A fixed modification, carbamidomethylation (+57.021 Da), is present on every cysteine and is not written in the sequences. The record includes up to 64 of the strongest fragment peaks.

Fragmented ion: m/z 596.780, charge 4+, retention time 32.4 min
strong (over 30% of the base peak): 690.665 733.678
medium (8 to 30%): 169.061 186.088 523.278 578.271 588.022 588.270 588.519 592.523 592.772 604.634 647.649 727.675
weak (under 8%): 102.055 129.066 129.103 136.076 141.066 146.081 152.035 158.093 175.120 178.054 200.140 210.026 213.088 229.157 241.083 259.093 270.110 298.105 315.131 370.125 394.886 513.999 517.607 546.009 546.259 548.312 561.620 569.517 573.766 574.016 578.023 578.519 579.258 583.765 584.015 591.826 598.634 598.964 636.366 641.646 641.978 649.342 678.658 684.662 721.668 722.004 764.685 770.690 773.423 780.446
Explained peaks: 102.055 is Imm-E; 158.093 is a2; 169.061 is b2-NH3; 175.120 is y1; 186.088 is b2; 241.083 is int EE-H2O; 259.093 is int EE; 298.105 is b3-NH3; 315.131 is b3; 394.886 is y10+++; 523.278 is y13+++; 548.312 is y9++; 561.620 is y14+++; 591.826 is y10++; 592.523 is precursor-NH3++++; 592.772 is precursor-NH3++++ iso1; 604.634 is y15+++; 636.366 is y5; 647.649 is y16+++; 649.342 is y11++; 690.665 is y17+++; 733.678 is y18+++
Rank 1: GQEEEEDNRDSSMKLSFRAR
Confidence in the match: secure
PTMs: none | Chemical formula: C95H154N32O38S | Monoisotopic mass: 2383.0822 Da | Bonds covered: 11 of 19 | Protein: Chromogranin-A (CHGA, P10645) | Residues: 360-379 | Species: Homo sapiens | Neutral mass: 2383.091 Da | Residues the ladder does not order: G1-Q2, N8-R9, S12-L15, S16-A19

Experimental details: Sample organism: Homo sapiens. Recorded for this sample: genotype: wild type. The analysis was done without digesting the sample with a protease. Tandem mass spectra were obtained on Orbitrap Exploris 480.